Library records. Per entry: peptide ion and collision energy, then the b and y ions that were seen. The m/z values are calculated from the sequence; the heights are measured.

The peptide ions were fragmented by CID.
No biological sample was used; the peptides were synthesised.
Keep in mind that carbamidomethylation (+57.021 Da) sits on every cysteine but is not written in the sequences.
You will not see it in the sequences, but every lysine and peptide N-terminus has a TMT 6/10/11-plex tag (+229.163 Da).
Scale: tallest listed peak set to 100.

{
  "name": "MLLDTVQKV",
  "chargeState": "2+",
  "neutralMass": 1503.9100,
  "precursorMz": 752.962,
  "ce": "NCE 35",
  "peakList": [[361.211, 18, "b1"], [474.295, 29, "b2"], [475.344, 18, "y2"], [587.379, 23, "b3"], [603.403, 22, "y3"], [694.423, 73, "b8++"], [702.471, 100, "y4"], [803.519, 87, "y5"], [902.522, 14, "b6"], [918.546, 34, "y6"], [1030.580, 13, "b7"], [1031.630, 33, "y7"], [1144.714, 27, "y8"]]
}

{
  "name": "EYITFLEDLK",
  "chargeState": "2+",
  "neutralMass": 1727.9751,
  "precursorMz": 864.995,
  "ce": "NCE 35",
  "peakList": [[359.213, 25, "b1"], [376.276, 27, "y1"], [489.360, 100, "y2"], [522.276, 46, "b2"], [604.387, 31, "y3"], [635.360, 41, "b3"], [685.892, 1, "y9++"], [733.429, 33, "y4"], [736.408, 28, "b4"], [846.513, 37, "y5"], [883.476, 20, "b5"], [993.582, 30, "y6"], [996.560, 27, "b6"], [1094.630, 59, "y7"], [1125.603, 21, "b7"], [1207.714, 19, "y8"], [1240.630, 91, "b8"], [1353.714, 14, "b9"], [1370.777, 24, "y9"]]
}

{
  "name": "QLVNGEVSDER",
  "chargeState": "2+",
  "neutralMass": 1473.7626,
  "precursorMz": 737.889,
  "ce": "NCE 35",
  "peakList": [[303.148, 1, "y5++"], [304.162, 54, "y2"], [358.229, 13, "b1"], [471.313, 16, "b2"], [506.221, 3, "y4"], [570.381, 15, "b3"], [605.289, 13, "y5"], [684.424, 19, "b4"], [741.446, 1, "b5"], [791.353, 5, "y7"], [870.488, 20, "b6"], [905.396, 14, "y8"], [969.557, 10, "b7"], [1004.464, 16, "y9"], [1056.589, 4, "b8"], [1117.548, 17, "y10"], [1171.616, 100, "b9"], [1300.658, 8, "b10"]]
}

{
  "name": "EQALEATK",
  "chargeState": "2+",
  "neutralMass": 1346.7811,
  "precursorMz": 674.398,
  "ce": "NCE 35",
  "peakList": [[339.205, 2, "y4++"], [359.213, 41, "b1"], [376.276, 55, "y1"], [395.747, 3, "y5++"], [431.266, 4, "y6++"], [477.323, 42, "y2"], [487.271, 43, "b2"], [495.295, 1, "y7++"], [548.361, 100, "y3"], [558.308, 85, "b3"], [677.403, 1, "y4"], [790.487, 49, "y5"], [800.435, 91, "b5"], [861.524, 47, "y6"], [871.472, 47, "b6"], [972.520, 39, "b7"], [989.583, 43, "y7"]]
}

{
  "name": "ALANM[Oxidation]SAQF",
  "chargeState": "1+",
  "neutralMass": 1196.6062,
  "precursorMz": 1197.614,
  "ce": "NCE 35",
  "peakList": [[414.291, 12, "b2"], [452.214, 1, "y4"], [485.328, 16, "b3"], [599.249, 28, "y5"], [713.292, 3, "y6"], [746.407, 14, "b5"], [784.329, 4, "y7"], [833.439, 28, "b6"], [897.413, 13, "y8"], [904.476, 46, "b7"], [1032.535, 100, "b8"]]
}

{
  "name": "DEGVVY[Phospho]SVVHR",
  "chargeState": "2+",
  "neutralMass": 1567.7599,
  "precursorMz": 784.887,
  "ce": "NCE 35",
  "peakList": [[312.178, 33, "y2"], [345.197, 92, "b1"], [411.246, 19, "y3"], [474.240, 67, "b2"], [510.315, 15, "y4"], [519.760, 2, "y8++"], [531.261, 38, "b3"], [548.271, 4, "y9++"], [597.347, 26, "y5"], [612.792, 12, "y10++"], [630.330, 60, "b4"], [697.831, 32, "b10++"], [729.398, 52, "b5"], [840.376, 27, "y6"], [939.445, 52, "y7"], [972.428, 16, "b6"], [1038.513, 21, "y8"], [1059.460, 14, "b7"], [1095.535, 100, "y9"], [1158.528, 23, "b8"], [1224.577, 44, "y10"], [1257.597, 84, "b9"], [1394.656, 58, "b10"]]
}

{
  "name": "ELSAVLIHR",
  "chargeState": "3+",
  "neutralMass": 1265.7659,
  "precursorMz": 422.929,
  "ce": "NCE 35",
  "peakList": [[156.593, 5, "y2++"], [175.119, 24, "y1"], [213.135, 11, "y3++"], [269.677, 39, "y4++"], [312.178, 50, "y2"], [319.211, 26, "y5++"], [354.729, 6, "y6++"], [359.213, 2, "b1"], [398.245, 2, "y7++"], [425.262, 1, "y3"], [454.787, 1, "y8++"], [472.297, 4, "b2"], [538.346, 100, "y4"], [546.834, 20, "b8++"], [559.329, 10, "b3"], [630.366, 96, "b4"], [637.414, 9, "y5"], [708.452, 2, "y6"], [729.434, 71, "b5"], [842.518, 16, "b6"], [955.603, 4, "b7"]]
}

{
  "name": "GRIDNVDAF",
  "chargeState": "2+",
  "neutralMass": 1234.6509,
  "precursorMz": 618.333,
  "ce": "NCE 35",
  "peakList": [[287.192, 2, "b1"], [336.206, 21, "b4++"], [393.227, 5, "b5++"], [443.293, 5, "b2"], [451.219, 5, "y4"], [500.275, 100, "b7++"], [535.793, 19, "b8++"], [565.262, 1, "y5"], [671.404, 6, "b4"], [884.515, 1, "b6"], [999.542, 2, "b7"], [1070.579, 1, "b8"]]
}

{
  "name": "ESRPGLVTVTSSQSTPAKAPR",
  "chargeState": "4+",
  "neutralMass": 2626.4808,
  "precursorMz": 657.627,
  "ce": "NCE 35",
  "peakList": [[272.172, 8, "y2"], [301.677, 16, "b3++"], [343.209, 11, "y3"], [350.203, 2, "b4++"], [359.213, 14, "b1"], [378.714, 8, "b5++"], [386.256, 8, "y5++"], [395.570, 3, "y9+++"], [434.782, 2, "y6++"], [435.256, 43, "b6++"], [484.790, 8, "b7++"], [485.306, 11, "y7++"], [487.274, 6, "y12+++"], [520.297, 8, "y13+++"], [528.822, 11, "y8++"], [535.314, 10, "b8++"], [584.848, 11, "b9++"], [602.346, 11, "b3"], [624.697, 14, "y16+++"], [635.372, 13, "b10++"], [636.367, 100, "y10++"], [676.055, 5, "y18+++"], [678.888, 21, "b11++"], [679.883, 24, "y11++"], [699.399, 10, "b4"], [700.467, 10, "y4"], [722.404, 27, "b12++"], [728.088, 10, "y19+++"], [730.407, 48, "y12++"], [756.420, 5, "b5"], [757.099, 65, "y20+++"], [762.434, 22, "b18+++"], [771.504, 13, "y5"], [779.941, 30, "y13++"], [786.113, 5, "b19+++"], [786.433, 40, "b13++"], [818.464, 33, "b20+++"], [829.949, 14, "b14++"], [830.465, 78, "y14++"], [868.557, 44, "y6"], [869.504, 19, "b6"], [880.473, 22, "b15++"], [928.999, 2, "b16++"], [936.541, 6, "y16++"], [964.518, 5, "b17++"], [965.052, 3, "y17++"], [968.573, 3, "b7"], [969.604, 6, "y7"], [1013.578, 24, "y18++"], [1056.636, 6, "y8"], [1069.620, 3, "b8"], [1168.689, 2, "b9"], [1271.727, 2, "y10"]]
}

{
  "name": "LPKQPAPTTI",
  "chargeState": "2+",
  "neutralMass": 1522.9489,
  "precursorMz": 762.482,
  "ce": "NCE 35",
  "peakList": [[233.150, 2, "y2"], [343.254, 35, "b1"], [431.250, 22, "y4"], [502.287, 2, "y5"], [511.842, 7, "b5++"], [547.360, 100, "b6++"], [591.358, 11, "y9++"], [595.887, 3, "b7++"], [599.340, 13, "y6"], [646.411, 26, "b8++"], [696.934, 34, "b9++"], [727.398, 2, "y7"], [797.565, 9, "b3"], [925.624, 35, "b4"], [1022.676, 2, "b5"], [1084.656, 2, "y8"], [1093.713, 40, "b6"], [1181.709, 76, "y9"]]
}

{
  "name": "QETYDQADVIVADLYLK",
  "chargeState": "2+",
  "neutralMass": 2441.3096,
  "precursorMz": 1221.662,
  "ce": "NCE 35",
  "peakList": [[358.229, 3, "b1"], [376.276, 13, "y1"], [487.271, 11, "b2"], [489.360, 13, "y2"], [588.319, 8, "b3"], [652.423, 14, "y3"], [689.413, 2, "y10++"], [724.932, 1, "y11++"], [751.382, 11, "b4"], [765.507, 52, "y4"], [788.961, 2, "y12++"], [846.474, 2, "y13++"], [866.409, 79, "b5"], [880.534, 12, "y5"], [928.006, 2, "y14++"], [951.571, 33, "y6"], [978.530, 2, "y15++"], [994.468, 22, "b6"], [1043.051, 2, "y16++"], [1050.640, 37, "y7"], [1065.505, 20, "b7"], [1163.724, 31, "y8"], [1180.532, 100, "b8"], [1262.792, 34, "y9"], [1279.600, 31, "b9"], [1377.819, 14, "y10"], [1392.684, 29, "b10"], [1448.856, 14, "y11"], [1491.753, 20, "b11"], [1562.790, 8, "b12"], [1576.915, 30, "y12"], [1677.817, 27, "b13"], [1691.942, 9, "y13"], [1790.901, 6, "b14"], [1855.005, 4, "y14"], [1953.964, 6, "b15"], [1956.053, 5, "y15"]]
}

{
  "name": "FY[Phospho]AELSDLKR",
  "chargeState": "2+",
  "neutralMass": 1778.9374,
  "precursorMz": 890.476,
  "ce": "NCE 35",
  "peakList": [[377.239, 9, "b1"], [532.377, 5, "y2"], [620.268, 8, "b2"], [645.461, 88, "y3"], [691.305, 6, "b3"], [702.360, 2, "y9++"], [760.488, 10, "y4"], [803.420, 19, "b9++"], [820.348, 100, "b4"], [847.520, 15, "y5"], [933.432, 14, "b5"], [960.604, 24, "y6"], [1020.464, 2, "b6"], [1089.646, 5, "y7"], [1135.491, 71, "b7"], [1160.684, 7, "y8"], [1248.575, 4, "b8"], [1403.713, 5, "y9"], [1605.833, 10, "b9"]]
}

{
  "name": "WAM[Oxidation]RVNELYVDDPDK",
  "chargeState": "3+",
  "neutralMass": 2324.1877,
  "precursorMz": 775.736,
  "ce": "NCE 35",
  "peakList": [[376.276, 8, "y1"], [566.792, 2, "b7++"], [588.355, 26, "y3"], [623.334, 2, "b8++"], [703.382, 7, "y4"], [704.866, 4, "b9++"], [754.400, 100, "b10++"], [811.914, 14, "b11++"], [818.409, 2, "y5"], [869.427, 37, "b12++"], [917.478, 2, "y6"], [975.467, 6, "b14++"]]
}

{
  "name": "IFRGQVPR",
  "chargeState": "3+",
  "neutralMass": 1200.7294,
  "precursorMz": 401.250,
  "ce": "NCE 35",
  "peakList": [[136.589, 3, "y2++"], [175.119, 20, "y1"], [186.124, 5, "y3++"], [272.172, 54, "y2"], [323.716, 61, "b3++"], [343.254, 53, "b1"], [352.226, 14, "b4++"], [356.714, 3, "y6++"], [371.240, 38, "y3"], [416.256, 50, "b5++"], [430.248, 28, "y7++"], [465.790, 100, "b6++"], [490.323, 34, "b2"], [499.299, 16, "y4"], [514.316, 37, "b7++"], [556.320, 59, "y5"], [646.424, 1, "b3"], [703.445, 7, "b4"], [831.504, 4, "b5"], [930.572, 1, "b6"]]
}